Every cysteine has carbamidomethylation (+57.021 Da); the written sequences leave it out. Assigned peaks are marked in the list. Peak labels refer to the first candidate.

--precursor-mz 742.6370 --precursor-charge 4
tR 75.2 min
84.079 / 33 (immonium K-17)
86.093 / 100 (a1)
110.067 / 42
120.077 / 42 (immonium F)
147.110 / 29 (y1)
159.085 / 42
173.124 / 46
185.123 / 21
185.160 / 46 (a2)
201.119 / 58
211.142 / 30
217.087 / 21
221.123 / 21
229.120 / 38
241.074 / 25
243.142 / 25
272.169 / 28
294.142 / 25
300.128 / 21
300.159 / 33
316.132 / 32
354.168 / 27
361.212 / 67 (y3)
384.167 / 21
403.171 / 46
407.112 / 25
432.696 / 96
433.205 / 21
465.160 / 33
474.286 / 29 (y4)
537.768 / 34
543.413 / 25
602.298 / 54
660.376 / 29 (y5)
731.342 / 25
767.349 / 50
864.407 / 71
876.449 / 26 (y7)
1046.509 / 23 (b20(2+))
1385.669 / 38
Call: IVPPSASATHDPLEVTVETFSEWIVDK (prob. 0.60)
Observed mass: 2966.519 Da

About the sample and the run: Phosphopeptide enrichment by HAMMOC (hydroxy acid-modified metal oxide chromatography) followed by LC-MS/MS; some runs analyse a precipitate fraction. Proteins were subjected to digestion with trypsin.